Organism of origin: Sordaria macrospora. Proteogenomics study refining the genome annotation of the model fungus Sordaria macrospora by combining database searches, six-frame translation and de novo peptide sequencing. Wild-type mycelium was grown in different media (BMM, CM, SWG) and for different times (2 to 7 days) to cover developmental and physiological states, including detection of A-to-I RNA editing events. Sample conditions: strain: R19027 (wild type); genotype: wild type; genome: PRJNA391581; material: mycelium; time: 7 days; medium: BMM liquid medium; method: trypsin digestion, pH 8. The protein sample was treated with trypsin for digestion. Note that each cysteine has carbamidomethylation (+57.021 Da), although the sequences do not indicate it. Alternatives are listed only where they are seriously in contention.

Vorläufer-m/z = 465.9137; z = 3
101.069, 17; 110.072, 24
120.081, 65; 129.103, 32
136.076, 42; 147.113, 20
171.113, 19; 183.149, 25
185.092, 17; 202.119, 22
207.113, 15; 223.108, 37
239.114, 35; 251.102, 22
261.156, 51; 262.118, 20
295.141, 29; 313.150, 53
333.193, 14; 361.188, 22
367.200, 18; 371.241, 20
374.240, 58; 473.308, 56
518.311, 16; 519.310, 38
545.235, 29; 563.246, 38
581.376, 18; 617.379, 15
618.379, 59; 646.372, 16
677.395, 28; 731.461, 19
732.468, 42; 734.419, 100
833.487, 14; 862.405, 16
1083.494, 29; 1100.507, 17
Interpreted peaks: 147.113 = y1 +K | 261.156 = y2 +N | 374.240 = y3 +L | 473.308 = y4 +V | 677.395 = y6 +GF | 734.419 = y7 +G | 833.487 = y8 +V | 251.102 = b2 +YS | 563.246 = b5 +PSQ | 129.103 = y1-H2O | 545.235 = b5-H2O | 223.108 = a2 | 185.092 = SP internal | 262.118 = GGF internal | 295.141 = PSQ-H2O internal | 313.150 = PSQ internal | 361.188 = VGGF internal | 101.069 = immonium Q | 120.081 = immonium F | 136.076 = immonium Y
Top candidate: YSPSQVGGFVLNK
Match confidence: 0.99
Modifications: none
Formula: C64H98N16O19
Theoretical neutral mass: 1394.7194 Da
Backbone bonds with an ion: 8 of 12
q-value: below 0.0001
Taxon: Sordaria macrospora
Precursor neutral mass: 1394.719 Da
Order not shown by the fragments: Y1-S2, P3-Q5, G8-F9